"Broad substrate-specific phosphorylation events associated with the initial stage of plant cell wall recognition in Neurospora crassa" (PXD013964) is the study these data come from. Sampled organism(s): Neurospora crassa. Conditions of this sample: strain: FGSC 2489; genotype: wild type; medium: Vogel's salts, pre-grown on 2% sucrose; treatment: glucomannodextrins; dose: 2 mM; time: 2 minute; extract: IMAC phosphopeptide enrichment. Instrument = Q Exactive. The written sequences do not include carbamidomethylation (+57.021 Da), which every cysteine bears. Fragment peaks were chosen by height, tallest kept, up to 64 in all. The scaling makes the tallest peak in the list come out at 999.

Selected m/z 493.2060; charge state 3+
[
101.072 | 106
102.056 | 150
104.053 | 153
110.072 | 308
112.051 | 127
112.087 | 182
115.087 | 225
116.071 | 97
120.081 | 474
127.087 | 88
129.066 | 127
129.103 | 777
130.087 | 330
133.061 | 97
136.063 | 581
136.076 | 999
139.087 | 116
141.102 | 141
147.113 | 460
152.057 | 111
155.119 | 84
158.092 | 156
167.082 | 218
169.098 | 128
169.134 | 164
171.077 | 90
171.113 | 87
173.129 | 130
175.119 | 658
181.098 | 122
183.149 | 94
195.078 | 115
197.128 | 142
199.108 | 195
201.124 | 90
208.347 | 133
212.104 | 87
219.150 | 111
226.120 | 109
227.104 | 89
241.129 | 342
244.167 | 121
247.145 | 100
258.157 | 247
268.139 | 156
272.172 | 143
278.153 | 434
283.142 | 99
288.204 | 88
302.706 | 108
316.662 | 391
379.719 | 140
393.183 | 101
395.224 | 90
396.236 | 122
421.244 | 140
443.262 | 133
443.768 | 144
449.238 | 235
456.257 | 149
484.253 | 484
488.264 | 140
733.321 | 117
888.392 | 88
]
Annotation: 147.113 = y1; 278.153 = y2; 393.183 = y3; 258.157 = b2; 484.253 = b4; 129.103 = y1-18; 130.087 = y1-17; 733.321 = y7-98; 241.129 = b2-17; 888.392 = b8-98; 456.257 = a4; 102.056 = imm. E; 104.053 = imm. M; 112.087 = imm. R-17; 136.076 = imm. Y
Leading candidate: TRPEYGS[Phospho]DVDMK (secure)
Modified residues: phosphorylation on S7
Chemical formula: C58H93N16O25PS
Monoisotopic mass: 1476.5956 Da
Mass error: +0.4 ppm
Bonds covered: 5 of 11
Order not shown by the fragments: T1-R2, P3-E4, Y5-V9